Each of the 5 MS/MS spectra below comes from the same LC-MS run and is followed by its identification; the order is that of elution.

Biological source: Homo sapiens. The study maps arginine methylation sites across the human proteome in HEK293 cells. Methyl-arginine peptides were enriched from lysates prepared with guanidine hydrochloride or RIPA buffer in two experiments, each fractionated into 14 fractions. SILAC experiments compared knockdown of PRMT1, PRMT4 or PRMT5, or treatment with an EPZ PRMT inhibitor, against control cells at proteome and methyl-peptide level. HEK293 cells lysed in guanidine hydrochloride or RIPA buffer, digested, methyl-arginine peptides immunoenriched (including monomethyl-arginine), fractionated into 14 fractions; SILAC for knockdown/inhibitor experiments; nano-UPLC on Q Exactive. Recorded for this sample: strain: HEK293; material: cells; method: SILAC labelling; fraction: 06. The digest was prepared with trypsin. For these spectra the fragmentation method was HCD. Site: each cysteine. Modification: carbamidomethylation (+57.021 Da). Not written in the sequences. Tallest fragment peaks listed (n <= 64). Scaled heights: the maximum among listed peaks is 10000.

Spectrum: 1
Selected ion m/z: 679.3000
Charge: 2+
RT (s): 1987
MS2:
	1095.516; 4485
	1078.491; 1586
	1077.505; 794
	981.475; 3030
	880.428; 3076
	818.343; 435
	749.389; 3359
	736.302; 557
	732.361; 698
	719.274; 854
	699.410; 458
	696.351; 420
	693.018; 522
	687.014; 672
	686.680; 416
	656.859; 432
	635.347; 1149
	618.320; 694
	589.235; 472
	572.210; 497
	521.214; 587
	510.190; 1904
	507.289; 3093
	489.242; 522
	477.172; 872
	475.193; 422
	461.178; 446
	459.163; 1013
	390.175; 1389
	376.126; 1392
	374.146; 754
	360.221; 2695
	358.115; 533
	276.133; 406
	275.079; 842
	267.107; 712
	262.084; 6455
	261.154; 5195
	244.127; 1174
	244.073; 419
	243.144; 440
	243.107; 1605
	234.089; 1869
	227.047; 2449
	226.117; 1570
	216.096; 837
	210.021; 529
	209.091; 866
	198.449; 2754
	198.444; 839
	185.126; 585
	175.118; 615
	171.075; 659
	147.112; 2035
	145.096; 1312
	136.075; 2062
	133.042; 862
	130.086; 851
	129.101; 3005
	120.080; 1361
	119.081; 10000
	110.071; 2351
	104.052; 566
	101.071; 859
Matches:
  TCNTMNQFVNK at M+1 (90%)
Fragment annotation:
- immonium Q, 101.071
- immonium M, 104.052
- immonium F, 120.080
- y1-H2O, 129.101
- y1-NH3, 130.086
- immonium C(cam), 133.042
- y1, 147.112
- int. NT, 216.096
- a2, 234.089
- int. NQ, 243.107
- y2-H2O, 243.144
- b2-H2O, 244.073
- y2-NH3, 244.127
- y2, 261.154
- b2, 262.084
- int. CN, 275.079
- int. QF, 276.133
- b3-H2O, 358.115
- y3, 360.221
- int. MNQ, 374.146
- b3, 376.126
- int. NQF, 390.175
- b4-H2O, 459.163
- int. NTMN, 461.178
- int. TMNQ, 475.193
- b4, 477.172
- int. NQFV, 489.242
- y4, 507.289
- int. MNQF, 521.214
- y5-NH3, 618.320
- y5, 635.347
- y6-NH3, 732.361
- y6, 749.389
- y7, 880.428
- y8, 981.475
- y9-H2O, 1077.505
- y9-NH3, 1078.491
- y9, 1095.516

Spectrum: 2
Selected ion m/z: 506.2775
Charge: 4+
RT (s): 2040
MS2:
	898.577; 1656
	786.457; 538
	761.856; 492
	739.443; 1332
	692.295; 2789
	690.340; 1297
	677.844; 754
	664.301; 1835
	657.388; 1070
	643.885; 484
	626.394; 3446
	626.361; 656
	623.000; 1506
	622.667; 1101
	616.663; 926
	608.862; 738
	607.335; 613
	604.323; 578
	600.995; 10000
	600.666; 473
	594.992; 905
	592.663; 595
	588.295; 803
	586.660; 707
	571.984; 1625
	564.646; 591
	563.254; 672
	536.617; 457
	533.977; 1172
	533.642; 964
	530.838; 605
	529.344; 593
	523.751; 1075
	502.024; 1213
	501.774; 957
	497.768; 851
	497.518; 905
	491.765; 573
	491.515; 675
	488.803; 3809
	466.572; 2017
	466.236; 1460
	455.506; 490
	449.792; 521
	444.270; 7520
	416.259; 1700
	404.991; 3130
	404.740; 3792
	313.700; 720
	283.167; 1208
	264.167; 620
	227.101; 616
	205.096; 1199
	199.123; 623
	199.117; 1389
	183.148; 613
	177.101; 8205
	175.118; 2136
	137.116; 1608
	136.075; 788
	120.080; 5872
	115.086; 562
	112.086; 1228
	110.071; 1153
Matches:
  GFSDREPTRPPRPILQR (99%)
Fragment annotation:
- immonium R-NH3, 112.086
- immonium F, 120.080
- y1, 175.118
- a2, 177.101
- b2, 205.096
- int. EP, 227.101
- y5^2, 313.700
- y3, 416.259
- y11^3, 444.270
- b12^3, 466.236
- b12^3 iso1, 466.572
- y8^2, 488.803
- prec-H2O^4, 501.774
- prec-NH3^4, 502.024
- b9^2, 523.751
- y4, 529.344
- b5, 563.254
- y10-NH3^2, 608.862
- b16^3, 616.663
- y5, 626.394
- y11-NH3^2, 657.388
- a6, 664.301
- b12-NH3^2, 690.340
- b6, 692.295

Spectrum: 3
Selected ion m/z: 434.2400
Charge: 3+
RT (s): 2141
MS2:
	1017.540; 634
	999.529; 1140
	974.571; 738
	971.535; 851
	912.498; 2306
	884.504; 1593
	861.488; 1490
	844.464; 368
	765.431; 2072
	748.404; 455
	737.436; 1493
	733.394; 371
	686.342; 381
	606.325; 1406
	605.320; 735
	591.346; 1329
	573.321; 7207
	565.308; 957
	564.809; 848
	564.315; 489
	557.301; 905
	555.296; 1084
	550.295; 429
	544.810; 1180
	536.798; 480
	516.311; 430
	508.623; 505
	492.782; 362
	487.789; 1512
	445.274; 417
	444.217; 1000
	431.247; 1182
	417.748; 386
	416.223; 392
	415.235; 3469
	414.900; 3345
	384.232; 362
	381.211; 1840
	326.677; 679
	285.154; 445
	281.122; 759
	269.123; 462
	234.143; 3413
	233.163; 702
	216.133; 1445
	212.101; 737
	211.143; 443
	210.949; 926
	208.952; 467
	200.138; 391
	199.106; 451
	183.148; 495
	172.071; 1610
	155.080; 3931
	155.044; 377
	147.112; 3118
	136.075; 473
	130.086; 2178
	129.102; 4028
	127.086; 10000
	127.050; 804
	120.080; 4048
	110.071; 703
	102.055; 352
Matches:
  GPGNLNRPIFSK at M+1 (90%)
Fragment annotation:
- immonium F, 120.080
- a2, 127.086
- y1-H2O, 129.102
- y1-NH3, 130.086
- y1, 147.112
- b2, 155.080
- int. GN, 172.071
- int. PI-CO, 183.148
- int. PI, 211.143
- b3, 212.101
- y2-H2O, 216.133
- y2, 234.143
- int. PGN, 269.123
- int. GNL, 285.154
- y3, 381.211
- int. LNR, 384.232
- y11^3, 414.900
- y11^3 iso1, 415.235
- y7^2, 431.247
- y8^2, 487.789
- y9^2, 544.810
- y10-H2O^2, 564.315
- y10-NH3^2, 564.809
- y10-NH3^2 iso1, 565.308
- y10^2, 573.321
- y5, 591.346
- y7-NH3, 844.464
- y7, 861.488
- y8, 974.571

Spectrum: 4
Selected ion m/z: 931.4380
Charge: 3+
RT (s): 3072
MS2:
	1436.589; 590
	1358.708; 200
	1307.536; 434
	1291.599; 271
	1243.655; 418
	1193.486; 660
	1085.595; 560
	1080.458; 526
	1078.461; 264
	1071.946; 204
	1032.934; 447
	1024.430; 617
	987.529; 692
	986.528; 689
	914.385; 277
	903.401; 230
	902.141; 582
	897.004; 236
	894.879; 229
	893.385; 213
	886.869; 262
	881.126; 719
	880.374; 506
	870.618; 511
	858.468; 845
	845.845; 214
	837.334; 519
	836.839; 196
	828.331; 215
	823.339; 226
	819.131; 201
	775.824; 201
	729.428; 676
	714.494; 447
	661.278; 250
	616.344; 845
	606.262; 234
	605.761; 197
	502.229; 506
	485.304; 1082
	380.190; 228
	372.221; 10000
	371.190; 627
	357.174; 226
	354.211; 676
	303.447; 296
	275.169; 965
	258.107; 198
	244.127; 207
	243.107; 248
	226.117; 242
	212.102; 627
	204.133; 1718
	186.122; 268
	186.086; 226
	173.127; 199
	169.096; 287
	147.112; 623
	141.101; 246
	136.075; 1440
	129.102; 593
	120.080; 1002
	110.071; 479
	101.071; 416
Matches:
  GGPPGQFHDNAN(+0.98)GGQNGTVQEIMIPAGK (95%)
Fragment annotation:
- immonium Q, 101.071
- immonium H, 110.071
- immonium F, 120.080
- y1-H2O, 129.102
- int. PA-CO, 141.101
- y1, 147.112
- int. PA, 169.096
- int. GQ, 186.086
- y2-H2O, 186.122
- y2, 204.133
- b3, 212.102
- int. PAG, 226.117
- int. QN, 243.107
- int. QE, 258.107
- y3, 275.169
- y4-H2O, 354.211
- int. VQE, 357.174
- int. QEI, 371.190
- y4, 372.221
- int. PPGQ, 380.190
- y5, 485.304
- int. QEIM, 502.229
- y6, 616.344
- y7, 729.428
- b18-NH3^2, 845.845
- y8, 858.468
- b9, 893.385
- b19-H2O^2, 894.879
- y9, 986.528
- y9 iso1, 987.529
- b11, 1078.461
- b22-NH3^2, 1080.458
- y10, 1085.595
- b12, 1193.486
- y12, 1243.655
- b14, 1307.536

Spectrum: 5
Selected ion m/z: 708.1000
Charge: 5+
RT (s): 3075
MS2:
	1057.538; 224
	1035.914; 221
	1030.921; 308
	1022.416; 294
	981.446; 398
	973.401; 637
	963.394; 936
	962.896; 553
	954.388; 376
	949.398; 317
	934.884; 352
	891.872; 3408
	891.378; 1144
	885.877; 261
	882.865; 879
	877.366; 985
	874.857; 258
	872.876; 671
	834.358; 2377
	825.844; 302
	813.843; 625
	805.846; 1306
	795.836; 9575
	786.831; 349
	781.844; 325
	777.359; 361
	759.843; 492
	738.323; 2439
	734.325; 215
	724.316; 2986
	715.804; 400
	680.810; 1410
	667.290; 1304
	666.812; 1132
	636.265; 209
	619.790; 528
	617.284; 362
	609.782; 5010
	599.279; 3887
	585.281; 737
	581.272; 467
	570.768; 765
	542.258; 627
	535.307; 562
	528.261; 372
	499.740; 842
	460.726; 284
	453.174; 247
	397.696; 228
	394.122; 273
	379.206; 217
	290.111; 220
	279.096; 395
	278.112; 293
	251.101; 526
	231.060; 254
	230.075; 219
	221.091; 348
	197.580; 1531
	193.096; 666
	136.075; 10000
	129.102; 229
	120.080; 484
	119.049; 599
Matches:
  M(+15.99)RRGAYGGGYGGYDDYNGYNDGYGFGSDRFGR (90%)
Fragment annotation:
- immonium F, 120.080
- immonium Y, 136.075
- int. YG-CO, 193.096
- int. YG, 221.091
- int. ND, 230.075
- int. DD, 231.060
- int. YD-CO, 251.101
- int. YN, 278.112
- int. YD, 279.096
- y3, 379.206
- int. YDD, 394.122
- y7^2, 397.696
- y9^2, 499.740
- y4, 535.307
- y10^2, 581.272
- y11^2, 609.782
- y12^2, 667.290
- y13-NH3^2, 715.804
- y13^2, 724.316
- y7-NH3, 777.359
- y14^2, 805.846
- y15-NH3^2, 825.844
- y15^2, 834.358
- y16-NH3^2, 882.865
- y16^2, 891.378
- y9-NH3, 981.446